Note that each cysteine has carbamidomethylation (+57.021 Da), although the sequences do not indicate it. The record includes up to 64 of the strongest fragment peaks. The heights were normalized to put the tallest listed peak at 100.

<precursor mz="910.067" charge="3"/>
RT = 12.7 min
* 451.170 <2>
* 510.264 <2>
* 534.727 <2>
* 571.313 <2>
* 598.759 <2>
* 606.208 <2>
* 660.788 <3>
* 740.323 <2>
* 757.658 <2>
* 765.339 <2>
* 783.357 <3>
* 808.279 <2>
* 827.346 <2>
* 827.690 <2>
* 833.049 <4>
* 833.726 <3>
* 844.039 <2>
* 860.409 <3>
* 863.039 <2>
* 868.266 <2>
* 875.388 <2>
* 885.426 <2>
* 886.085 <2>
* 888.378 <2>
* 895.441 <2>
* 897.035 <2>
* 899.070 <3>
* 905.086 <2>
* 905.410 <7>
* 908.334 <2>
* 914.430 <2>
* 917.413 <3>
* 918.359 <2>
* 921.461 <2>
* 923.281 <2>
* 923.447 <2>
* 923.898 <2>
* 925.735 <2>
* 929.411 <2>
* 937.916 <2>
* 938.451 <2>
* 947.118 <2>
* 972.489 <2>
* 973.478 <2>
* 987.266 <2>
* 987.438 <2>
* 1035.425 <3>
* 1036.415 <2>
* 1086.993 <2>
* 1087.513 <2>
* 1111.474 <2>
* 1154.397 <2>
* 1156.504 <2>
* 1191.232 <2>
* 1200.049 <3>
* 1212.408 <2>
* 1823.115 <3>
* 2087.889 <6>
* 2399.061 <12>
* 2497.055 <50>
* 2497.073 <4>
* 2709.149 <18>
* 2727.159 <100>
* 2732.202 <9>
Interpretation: unknown
Precursor neutral mass: 2727.179 Da

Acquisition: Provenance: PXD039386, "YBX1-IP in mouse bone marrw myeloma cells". Organism of origin: Mus musculus. Proteins were digested with trypsin. The peptide ions were fragmented by CID; the mass spectrometer was Q Exactive HF.